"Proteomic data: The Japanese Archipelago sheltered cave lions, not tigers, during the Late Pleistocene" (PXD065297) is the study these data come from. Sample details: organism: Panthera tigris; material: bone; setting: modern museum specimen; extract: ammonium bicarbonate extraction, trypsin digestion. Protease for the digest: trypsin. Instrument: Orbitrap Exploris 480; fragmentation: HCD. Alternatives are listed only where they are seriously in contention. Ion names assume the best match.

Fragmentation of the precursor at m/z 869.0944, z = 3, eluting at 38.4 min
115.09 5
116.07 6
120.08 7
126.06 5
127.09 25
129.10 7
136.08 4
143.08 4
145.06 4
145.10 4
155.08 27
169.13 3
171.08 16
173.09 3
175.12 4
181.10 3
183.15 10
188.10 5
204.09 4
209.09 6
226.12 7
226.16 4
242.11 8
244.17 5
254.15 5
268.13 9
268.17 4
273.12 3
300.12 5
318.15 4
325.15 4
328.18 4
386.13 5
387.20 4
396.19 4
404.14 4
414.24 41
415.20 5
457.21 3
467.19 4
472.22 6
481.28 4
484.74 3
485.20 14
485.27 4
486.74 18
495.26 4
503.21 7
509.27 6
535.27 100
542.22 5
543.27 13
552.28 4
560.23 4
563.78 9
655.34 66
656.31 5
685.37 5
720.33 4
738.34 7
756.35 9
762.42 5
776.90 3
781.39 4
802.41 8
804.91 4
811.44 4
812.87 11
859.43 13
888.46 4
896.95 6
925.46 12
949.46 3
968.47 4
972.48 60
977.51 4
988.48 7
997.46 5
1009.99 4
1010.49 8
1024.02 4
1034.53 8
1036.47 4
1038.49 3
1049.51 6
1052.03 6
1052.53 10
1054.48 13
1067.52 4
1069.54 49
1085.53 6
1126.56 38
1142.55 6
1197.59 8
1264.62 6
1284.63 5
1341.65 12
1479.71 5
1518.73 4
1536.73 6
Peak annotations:
244.17	y2
414.24	y4
485.27	y5
655.34	y7
328.18	y7^2
802.41	y8
859.43	y9
972.48	y10
486.74	y10^2
1069.54	y11
535.27	y11^2
1126.56	y12
563.78	y12^2
1197.59	y13
1284.63	y14
1341.65	y15
804.91	y18^2
896.95	y20^2
925.46	y21^2
1052.03	y24^2
145.06	b2
404.14	b5
503.21	b6
560.23	b7
756.35	b9
997.46	b12
1054.48	b13
1264.62	b15
1479.71	b18
1536.73	b19
129.10	y1-18
226.16	y2-18
386.13	b5-18
485.20	b6-18
542.22	b7-18
738.34	b9-18
1036.47	b13-18
1518.73	b19-18
127.09	int GP-28
143.08	int GP[Oxidation]-28
155.08	int GP
171.08	int GP[Oxidation]
226.12	int AGP
242.11	int GP[Oxidation]A
254.15	int VGP
268.13	int GPP[Oxidation]
268.17	int GPI
273.12	int GSAG
318.15	int P[Oxidation]GF
325.15	int GPP[Oxidation]G
415.20	int PP[Oxidation]GF
495.26	int PVGP[Oxidation]AG
509.27	int P[Oxidation]AGPIG
120.08	imm. F
1052.53	y24^2+i
Best match: GSDGSVGPVGP[Oxidation]AGPIGSAGPP[Oxidation]GFP[Oxidation]GAP[Oxidation]GPK
Reliability: 0.75